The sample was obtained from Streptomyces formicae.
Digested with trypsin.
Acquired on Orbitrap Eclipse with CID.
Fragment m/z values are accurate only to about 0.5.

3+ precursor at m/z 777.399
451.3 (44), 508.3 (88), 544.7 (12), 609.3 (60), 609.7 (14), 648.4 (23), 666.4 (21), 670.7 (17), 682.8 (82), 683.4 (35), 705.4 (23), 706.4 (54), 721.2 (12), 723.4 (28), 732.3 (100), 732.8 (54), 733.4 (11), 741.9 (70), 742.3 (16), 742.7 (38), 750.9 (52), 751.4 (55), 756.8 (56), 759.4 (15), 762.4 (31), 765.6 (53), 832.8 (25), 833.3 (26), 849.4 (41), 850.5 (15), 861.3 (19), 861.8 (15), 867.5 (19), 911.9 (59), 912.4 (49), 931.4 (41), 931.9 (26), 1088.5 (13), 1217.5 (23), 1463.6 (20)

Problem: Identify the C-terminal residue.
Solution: Residue: lysine (K).

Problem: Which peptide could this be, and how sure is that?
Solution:
1. [TMTpro]-DSPYSAYEFVSGGGTGK[TMTpro] [near certain, 99%]

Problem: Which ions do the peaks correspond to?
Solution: 451.3: y1+, 508.3: y2+, 666.4: y4+, 723.4: y5+, 867.5: y7+, 1088.5: b7+, 1217.5: b8+, 609.7: b8++, 682.8: b9++, 1463.6: b10+, 732.3: b10++, 833.3: b13++, 861.3: b14++, 911.9: b15++, 648.4: y4-H2O+, 705.4: y5-H2O+, 762.4: y6-H2O+, 849.4: y7-H2O+, 931.4: b16-H2O++, 850.5: y7-H2O+ isotope

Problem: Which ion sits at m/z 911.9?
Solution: The identity of the m/z 911.9 peak is b15++: the first 15 residues (DSPYSAYEFVSGGGT), charge 2+.

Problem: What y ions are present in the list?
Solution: y1, y2, y4, y5 and y7.

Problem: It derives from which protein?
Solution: Mycodextranase (KY5_7912c, A0A291QM58), residues 498 to 514.

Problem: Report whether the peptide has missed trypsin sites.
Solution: The peptide contains none.